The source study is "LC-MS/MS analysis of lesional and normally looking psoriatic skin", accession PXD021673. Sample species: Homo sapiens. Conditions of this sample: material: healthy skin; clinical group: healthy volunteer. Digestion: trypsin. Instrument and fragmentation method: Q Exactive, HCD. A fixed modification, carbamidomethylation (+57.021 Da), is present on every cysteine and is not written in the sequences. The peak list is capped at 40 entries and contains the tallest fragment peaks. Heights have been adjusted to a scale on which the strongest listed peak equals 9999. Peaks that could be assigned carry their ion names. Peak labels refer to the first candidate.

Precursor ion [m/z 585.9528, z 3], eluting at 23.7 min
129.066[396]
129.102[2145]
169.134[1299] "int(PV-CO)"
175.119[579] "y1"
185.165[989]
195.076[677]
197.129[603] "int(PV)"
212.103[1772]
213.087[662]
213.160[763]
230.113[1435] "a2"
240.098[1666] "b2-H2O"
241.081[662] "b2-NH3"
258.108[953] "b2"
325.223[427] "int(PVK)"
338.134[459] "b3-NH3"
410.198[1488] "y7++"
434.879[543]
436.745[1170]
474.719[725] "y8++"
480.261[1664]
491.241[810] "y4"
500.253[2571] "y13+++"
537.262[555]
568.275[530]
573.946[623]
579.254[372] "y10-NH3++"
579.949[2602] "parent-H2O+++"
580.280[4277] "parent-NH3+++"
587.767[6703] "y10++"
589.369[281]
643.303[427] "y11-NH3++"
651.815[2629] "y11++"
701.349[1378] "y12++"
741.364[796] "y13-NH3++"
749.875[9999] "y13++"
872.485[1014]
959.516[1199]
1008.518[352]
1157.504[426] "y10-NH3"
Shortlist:
1. QEPVKPEEGRDMANR (secure)
Elemental formula: C71H118N24O26S; Precursor mass error: -0.2 ppm; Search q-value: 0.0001; Protein match: Transforming protein RhoA (RHOA, P61586); Location: 136-150; Residues whose order the peaks leave open: Q1-E2, P6-E7, G9-D11, M12-N14